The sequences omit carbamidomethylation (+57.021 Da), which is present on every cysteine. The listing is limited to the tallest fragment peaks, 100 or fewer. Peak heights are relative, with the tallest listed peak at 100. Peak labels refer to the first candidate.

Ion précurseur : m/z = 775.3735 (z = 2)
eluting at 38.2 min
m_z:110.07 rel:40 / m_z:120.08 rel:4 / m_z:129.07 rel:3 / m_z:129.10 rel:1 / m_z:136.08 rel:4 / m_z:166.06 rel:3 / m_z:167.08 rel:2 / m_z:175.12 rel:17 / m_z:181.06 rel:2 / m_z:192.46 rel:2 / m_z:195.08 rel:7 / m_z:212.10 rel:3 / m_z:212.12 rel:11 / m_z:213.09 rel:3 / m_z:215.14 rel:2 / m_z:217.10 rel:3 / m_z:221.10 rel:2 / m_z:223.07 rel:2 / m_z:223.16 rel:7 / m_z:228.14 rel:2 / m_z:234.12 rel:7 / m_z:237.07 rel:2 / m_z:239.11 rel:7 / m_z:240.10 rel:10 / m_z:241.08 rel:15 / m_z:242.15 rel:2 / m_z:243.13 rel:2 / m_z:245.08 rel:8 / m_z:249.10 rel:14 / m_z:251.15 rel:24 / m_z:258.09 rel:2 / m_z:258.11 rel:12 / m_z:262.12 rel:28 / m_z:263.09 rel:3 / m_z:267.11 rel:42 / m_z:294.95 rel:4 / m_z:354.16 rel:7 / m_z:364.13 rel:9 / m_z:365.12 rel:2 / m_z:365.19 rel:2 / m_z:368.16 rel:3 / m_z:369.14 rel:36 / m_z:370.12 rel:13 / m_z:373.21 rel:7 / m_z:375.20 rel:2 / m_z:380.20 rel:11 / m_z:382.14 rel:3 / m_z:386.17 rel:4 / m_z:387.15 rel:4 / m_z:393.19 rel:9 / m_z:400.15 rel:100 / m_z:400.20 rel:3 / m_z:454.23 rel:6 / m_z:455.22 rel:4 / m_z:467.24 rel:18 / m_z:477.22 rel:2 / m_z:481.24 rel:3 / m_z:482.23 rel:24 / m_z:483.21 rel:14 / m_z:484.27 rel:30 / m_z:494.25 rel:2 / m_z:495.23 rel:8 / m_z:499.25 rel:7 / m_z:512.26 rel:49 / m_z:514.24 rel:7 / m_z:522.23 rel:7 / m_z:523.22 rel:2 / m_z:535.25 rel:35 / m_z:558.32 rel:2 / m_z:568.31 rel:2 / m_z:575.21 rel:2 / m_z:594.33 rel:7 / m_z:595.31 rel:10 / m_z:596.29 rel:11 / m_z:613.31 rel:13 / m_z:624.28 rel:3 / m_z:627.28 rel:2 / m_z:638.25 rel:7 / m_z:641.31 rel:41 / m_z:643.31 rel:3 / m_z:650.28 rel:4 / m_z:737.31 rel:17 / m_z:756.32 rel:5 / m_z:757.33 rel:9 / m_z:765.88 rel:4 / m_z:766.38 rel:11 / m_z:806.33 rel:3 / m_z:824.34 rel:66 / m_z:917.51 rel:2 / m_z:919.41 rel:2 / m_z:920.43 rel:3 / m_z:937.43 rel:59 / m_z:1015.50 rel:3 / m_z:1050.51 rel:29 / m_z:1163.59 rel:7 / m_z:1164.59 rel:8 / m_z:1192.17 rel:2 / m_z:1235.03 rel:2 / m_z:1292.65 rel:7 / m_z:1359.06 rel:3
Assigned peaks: 175.12 is y1 +R | 535.25 is y5 | 650.28 is y6 +D | 737.31 is y7 +S | 824.34 is y8 +S | 937.43 is y9 +L | 1050.51 is y10 +L | 1163.59 is y11 +L | 258.11 is b2 +QE | 387.15 is b3 +Q(+0.98) | 1015.50 is b9 | 806.33 is y8-H2O | 919.41 is y9-H2O | 240.10 is b2-H2O | 241.08 is b2-NH3 | 369.14 is b3-H2O | 370.12 is b3-NH3 | 482.23 is b4-H2O | 483.21 is b4-NH3 | 595.31 is b5-H2O | 596.29 is b5-NH3 | 766.38 is precursor-H2O^2+ | 1164.59 is y11 13C
Peptide: QEQ(+0.98)LLLSSDSASDR
Probability correct: 0.99
PTMs: deamidation on Q3; Precursor mass error: +3.7 ppm; Species: Homo sapiens

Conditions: The analysed material came from Homo sapiens. Proteins were proteolysed with trypsin. The spectra were recorded with HCD fragmentation.